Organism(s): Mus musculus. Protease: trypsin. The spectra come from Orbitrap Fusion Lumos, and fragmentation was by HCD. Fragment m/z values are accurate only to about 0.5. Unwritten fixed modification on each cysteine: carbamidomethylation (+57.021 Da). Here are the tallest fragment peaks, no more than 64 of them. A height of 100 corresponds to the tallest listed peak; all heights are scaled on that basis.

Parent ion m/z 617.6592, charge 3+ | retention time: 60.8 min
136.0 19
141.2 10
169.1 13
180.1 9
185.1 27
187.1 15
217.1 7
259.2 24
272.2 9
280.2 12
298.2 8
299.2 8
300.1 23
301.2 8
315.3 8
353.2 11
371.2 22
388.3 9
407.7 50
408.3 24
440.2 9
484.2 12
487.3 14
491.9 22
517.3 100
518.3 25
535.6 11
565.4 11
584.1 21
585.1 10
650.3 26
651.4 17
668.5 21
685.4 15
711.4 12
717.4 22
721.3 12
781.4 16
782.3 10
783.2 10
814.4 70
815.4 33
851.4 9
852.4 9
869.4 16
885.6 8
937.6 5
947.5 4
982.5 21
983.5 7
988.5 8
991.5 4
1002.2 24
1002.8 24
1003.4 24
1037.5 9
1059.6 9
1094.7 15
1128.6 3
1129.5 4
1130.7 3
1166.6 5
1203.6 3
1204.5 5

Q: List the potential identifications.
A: ADIALNSPSPAPSLPSASR (prob. 99%)

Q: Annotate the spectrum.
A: 169.1 b2-H2O, 187.1 b2, 259.2 y5++, 272.2 a3, 300.1 b3, 315.3 y3-H2O, 353.2 b4-H2O, 371.2 b4, 407.7 y8++, 484.2 b5, 491.9 y10++, 517.3 y5, 518.3 y5 13C, 535.6 y11++, 584.1 y12++, 685.4 b7, 717.4 y7, 814.4 y8, 815.4 y8 13C, 851.4 b9-H2O, 869.4 b9, 885.6 y9, 982.5 y10, 983.5 y10 13C, 1037.5 b11, 1166.6 y12, 1203.6 b13-H2O, 1204.5 b13-NH3

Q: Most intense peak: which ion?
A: The peak at m/z 517.3 belongs to y5, i.e. the last 5 residues (PSASR), charge 1+.

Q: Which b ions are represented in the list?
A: b2, b3, b4, b5, b7, b9 and b11.

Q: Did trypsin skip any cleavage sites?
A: None present.

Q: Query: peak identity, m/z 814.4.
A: The annotation at m/z 814.4 is y8, which stands for the last 8 residues (PSLPSASR), charge 1+.